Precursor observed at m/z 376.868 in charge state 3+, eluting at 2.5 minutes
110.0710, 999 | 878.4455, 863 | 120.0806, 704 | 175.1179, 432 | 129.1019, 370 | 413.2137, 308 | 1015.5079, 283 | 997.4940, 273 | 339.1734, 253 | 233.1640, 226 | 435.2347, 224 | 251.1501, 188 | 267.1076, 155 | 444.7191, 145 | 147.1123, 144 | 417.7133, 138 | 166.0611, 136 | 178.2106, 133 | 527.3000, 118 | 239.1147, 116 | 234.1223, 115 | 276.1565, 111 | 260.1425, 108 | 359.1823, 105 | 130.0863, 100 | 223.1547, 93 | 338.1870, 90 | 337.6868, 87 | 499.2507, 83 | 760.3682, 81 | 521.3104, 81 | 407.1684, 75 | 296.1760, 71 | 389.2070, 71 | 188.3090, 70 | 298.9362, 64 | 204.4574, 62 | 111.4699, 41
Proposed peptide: IHTGERPYR, probability 80%; LHTGERPYR, probability 20%
The sequence fits with Ile and with Leu.
Neutral mass: 1127.582 Da
Interpreted peaks under the best match:
ion	m/z
Imm-H	110.0710
y1	175.1179
a2	223.1547
int. HT	239.1147
b2	251.1501
y4++	296.1760
y2	338.1870
b6-NH3++	339.1734
y6++	389.2070
y3	435.2347
y8-H2O++	499.2507
y6-NH3	760.3682
y7	878.4455
y8-H2O	997.4940
y8	1015.5079

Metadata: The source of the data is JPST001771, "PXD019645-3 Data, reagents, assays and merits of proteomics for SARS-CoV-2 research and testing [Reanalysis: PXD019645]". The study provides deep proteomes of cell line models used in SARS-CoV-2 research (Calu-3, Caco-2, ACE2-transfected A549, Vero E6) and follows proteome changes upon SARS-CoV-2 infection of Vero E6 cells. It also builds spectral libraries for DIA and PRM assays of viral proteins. Conditions of this sample: material: cells. Proteolysis: trypsin. Spectra were acquired on Orbitrap Fusion Lumos.